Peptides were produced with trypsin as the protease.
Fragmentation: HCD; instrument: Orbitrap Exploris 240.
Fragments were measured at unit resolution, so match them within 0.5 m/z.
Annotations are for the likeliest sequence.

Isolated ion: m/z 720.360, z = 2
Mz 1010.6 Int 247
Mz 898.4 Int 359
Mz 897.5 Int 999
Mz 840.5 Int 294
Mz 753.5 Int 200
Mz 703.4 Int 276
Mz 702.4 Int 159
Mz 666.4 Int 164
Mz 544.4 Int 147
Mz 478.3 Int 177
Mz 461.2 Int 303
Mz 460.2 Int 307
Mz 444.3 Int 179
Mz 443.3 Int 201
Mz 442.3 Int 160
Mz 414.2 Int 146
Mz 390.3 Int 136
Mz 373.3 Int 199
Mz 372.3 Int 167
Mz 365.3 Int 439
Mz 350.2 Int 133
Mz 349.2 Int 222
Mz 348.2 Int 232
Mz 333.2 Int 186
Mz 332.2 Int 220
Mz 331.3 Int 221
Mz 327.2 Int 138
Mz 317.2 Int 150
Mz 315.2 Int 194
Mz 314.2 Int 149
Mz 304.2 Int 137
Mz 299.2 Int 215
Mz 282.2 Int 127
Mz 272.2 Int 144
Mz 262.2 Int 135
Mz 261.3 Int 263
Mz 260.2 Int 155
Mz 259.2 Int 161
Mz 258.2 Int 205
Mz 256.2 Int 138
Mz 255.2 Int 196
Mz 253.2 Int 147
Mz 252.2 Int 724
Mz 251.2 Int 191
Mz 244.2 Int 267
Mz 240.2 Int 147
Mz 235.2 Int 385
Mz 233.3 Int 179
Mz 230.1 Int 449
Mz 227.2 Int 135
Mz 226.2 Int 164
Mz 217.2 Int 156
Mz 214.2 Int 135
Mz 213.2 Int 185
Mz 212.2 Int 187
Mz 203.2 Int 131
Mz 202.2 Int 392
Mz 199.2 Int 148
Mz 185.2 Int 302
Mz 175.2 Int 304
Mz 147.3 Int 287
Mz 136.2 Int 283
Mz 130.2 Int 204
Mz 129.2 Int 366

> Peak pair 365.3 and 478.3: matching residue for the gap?
The gap comes to 113.0. The residue that fits is leucine or isoleucine (L/I), residue mass 113.1.

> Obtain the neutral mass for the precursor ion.
Computed: 1438.705 Da. Method: (m/z − 1.00728) × 2.

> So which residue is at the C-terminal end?
Residue: lysine (K).

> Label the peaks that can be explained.
147.3 = y1 +K, 261.3 = y2 +N, 390.3 = y3 +E, 252.2 = b2 +NH, 365.3 = b3 +L, 478.3 = b4 +L, 129.2 = y1-H2O, 244.2 = y2-NH3, 372.3 = y3-H2O, 373.3 = y3-NH3, 235.2 = b2-NH3, 348.2 = b3-NH3, 460.2 = b4-H2O, 702.4 = b6-H2O or y6-H2O, 703.4 = b6-NH3 or y6-NH3

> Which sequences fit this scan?
NHLLIENTDENK
Posterior probability: 0.99

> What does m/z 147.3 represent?
For m/z 147.3, the assignment is y1: the last residue (K), charge 1+.

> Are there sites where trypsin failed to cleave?
No.

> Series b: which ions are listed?
b2, b3 and b4.